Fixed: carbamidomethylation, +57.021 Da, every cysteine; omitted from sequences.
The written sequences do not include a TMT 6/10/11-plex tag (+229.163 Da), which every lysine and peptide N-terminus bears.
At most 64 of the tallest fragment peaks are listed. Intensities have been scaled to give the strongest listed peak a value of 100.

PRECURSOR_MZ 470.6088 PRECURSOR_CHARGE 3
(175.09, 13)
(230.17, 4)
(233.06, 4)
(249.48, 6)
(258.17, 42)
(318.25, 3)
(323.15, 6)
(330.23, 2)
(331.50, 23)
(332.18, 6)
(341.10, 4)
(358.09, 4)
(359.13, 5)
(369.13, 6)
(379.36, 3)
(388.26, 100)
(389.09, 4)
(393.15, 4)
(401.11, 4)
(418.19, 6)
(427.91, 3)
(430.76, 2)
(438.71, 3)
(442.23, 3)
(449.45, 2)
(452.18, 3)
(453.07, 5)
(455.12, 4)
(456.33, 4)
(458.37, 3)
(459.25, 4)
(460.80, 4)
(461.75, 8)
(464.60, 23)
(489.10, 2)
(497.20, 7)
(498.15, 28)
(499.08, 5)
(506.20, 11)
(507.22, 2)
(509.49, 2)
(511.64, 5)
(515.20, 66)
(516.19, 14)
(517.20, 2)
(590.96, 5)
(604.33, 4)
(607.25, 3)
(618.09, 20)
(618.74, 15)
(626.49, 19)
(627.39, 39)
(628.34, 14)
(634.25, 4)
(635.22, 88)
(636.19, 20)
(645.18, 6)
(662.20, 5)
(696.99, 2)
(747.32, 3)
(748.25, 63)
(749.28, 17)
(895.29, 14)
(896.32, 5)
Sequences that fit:
#1 YIEIFPSRR, probability 0.99
Modifications: only the fixed ones
Molecular formula: C63[13C]4H105N16[15N]O16
Mass error: +1.1 ppm
Explained intensity: 71%
Backbone bonds with an ion: 7 of 8
Protein: G-rich sequence factor 1 (GRSF1, Q12849)
Residues: 318-326
Protein's organism: Homo sapiens
Order not fixed by the main ion series: S7-R8
Fragment matches:
y(1) +R 175.09
y(3) +SR 418.19
y(4) +P 515.20
y(4)^2 258.17
y(5) +F 662.20
y(5)^2 331.50
y(6)^2 +I 388.26
b(1) +Y 393.15
b(2) +I 506.20
b(3) +E 635.22
b(4) +I 748.25
b(5) +F 895.29
b(8)^2 +PSR 618.09
y(4)-NH3 498.15
a(3) 607.25
prec-H2O^3 464.60
y(4)-NH3 iso1 499.08
b(2) iso1 507.22
y(4) iso1 516.19
b(3) iso1 636.19
b(4) iso1 749.28
b(5) iso1 896.32

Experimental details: The sample comes from Homo sapiens. Experimental condition: material: cultured cells (cell lysate); medium: RPMI with 10% FBS. Digestion enzyme: trypsin. MS2 spectra: CID, acquired on Orbitrap Fusion Lumos. The fragment scans are low resolution (about ±0.5 m/z).